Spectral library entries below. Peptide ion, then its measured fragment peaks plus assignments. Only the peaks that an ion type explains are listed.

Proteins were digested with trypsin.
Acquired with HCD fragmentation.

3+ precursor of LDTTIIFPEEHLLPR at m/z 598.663
110.072	19	imm. H
120.081	100	imm. F
175.122	14	y1
185.092	13	int(TT-H2O)
187.145	19	int(TI-CO)
197.130	7	int(TI-H2O)
199.108	19	int(PE-CO)
199.181	18	int(II-CO)
201.124	26	a2
203.104	8	int(TT)
215.140	16	int(TI)
227.104	10	int(PE)
227.177	12	int(II)
229.119	30	b2
233.165	21	int(IF-CO)
261.161	9	int(IF)
272.172	21	y2
330.168	9	b3
385.258	14	y3
413.204	51	b4-H2O
495.773	66	y8++
498.345	12	y4
526.294	7	b5-H2O
569.308	32	y9++
635.398	16	y5
764.449	16	y6
893.481	13	y7
990.539	76	y8
1137.607	28	y9
1250.692	13	y10
Posterior probability: 99%

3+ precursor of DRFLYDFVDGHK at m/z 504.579
110.071	26	imm. H
120.081	100	imm. F
129.102	11	y1-H2O
130.086	6	y1-NH3
136.076	73	imm. Y
147.113	10	y1
167.093	5	int(GH-CO)
195.088	11	int(GH)
235.108	10	int(DF-CO)
255.108	8	b2-NH3
263.103	4	int(DF)
266.161	5	y2-H2O
272.134	10	b2
279.097	9	int(YD)
284.172	8	y2
310.115	10	int(DGH)
341.194	15	y3
351.682	3	y6++
391.208	5	a3
402.177	5	b3-NH3
409.184	4	int(VDGH)
417.261	3	int(RFL)
419.202	14	b3
438.210	5	y4-H2O
456.221	29	y4
532.289	45	b4
537.275	3	y5-H2O
555.289	17	y5
695.353	15	b5
702.357	9	y6
810.378	50	b6
817.390	9	y7
957.453	7	b7
Posterior probability: 99%